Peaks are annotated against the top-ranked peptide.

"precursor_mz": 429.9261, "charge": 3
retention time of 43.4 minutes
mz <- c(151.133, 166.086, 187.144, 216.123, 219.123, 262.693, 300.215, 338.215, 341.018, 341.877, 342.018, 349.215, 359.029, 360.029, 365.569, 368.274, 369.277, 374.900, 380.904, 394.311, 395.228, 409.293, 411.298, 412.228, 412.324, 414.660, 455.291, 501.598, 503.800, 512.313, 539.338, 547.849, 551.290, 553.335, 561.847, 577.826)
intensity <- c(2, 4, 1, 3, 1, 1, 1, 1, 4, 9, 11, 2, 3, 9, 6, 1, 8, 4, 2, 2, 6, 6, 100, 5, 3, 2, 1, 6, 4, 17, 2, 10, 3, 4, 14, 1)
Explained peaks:
* 166.086 = y1 +F
* 349.215 = b5++
* 455.291 = b7++ +VI
* 512.313 = b8++ +N
* 561.847 = b9++ +V
* 503.800 = b8-NH3++
* 553.335 = b9-NH3++
Best candidate: RRIRDVINVF (confidence 0.90)
Modified residues: none; Chemical formula: C57H98N20O14; Mass error: -0.5 ppm; Backbone bonds with an ion: 4 of 9; Measured neutral mass: 1286.756 Da; Residues the ladder does not order: R1-D5, V6-I7

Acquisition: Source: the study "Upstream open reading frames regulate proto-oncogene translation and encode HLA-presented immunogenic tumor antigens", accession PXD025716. The biological source of the sample is Homo sapiens. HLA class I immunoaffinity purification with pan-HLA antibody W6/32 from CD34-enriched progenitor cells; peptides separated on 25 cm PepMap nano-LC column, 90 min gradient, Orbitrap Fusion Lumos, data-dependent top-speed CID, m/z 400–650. There was no protease digestion in this experiment. Precursor fragmentation: CID.